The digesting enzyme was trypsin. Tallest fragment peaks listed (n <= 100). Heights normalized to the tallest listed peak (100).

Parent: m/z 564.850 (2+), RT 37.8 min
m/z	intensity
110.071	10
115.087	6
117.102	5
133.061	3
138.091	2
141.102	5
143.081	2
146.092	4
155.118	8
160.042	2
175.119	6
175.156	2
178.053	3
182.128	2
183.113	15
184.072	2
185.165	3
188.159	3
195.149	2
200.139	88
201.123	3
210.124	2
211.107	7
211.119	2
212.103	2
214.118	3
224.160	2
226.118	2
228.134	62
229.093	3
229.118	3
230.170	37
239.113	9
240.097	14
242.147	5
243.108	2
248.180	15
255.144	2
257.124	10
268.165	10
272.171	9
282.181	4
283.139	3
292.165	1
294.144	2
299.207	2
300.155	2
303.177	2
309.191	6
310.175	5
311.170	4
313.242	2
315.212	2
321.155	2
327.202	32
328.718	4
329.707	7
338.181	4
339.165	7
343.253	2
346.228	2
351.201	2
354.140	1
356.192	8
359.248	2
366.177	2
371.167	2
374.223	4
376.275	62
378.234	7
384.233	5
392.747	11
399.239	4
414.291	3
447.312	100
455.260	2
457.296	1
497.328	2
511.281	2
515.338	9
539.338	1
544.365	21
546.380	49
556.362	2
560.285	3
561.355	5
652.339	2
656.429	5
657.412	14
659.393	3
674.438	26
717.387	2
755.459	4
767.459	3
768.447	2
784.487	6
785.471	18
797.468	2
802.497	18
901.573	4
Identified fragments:
a2: 200.139
b2-H2O: 210.124
b2-NH3: 211.107
b2: 228.134
tag ion: 230.170
QQ internal: 257.124
a3: 299.207
b3-H2O: 309.191
b3-NH3: 310.175
b3: 327.202
VQQ internal: 356.192
y1-NH3: 359.248
y1: 376.275
y2: 447.312
b4: 455.260
y3: 546.380
y4-H2O: 656.429
y4-NH3: 657.412
y4: 674.438
y5-NH3: 785.471
y5: 802.497
y6: 901.573
Sequences that fit:
1) NLVQQVAK(+229.16) [0.99]
Modifications: a TMT 6/10/11-plex tag on K8
Share of listed intensity explained: 63%
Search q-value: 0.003
Neutral mass: 1127.685 Da
Order not shown by the fragments: N1-L2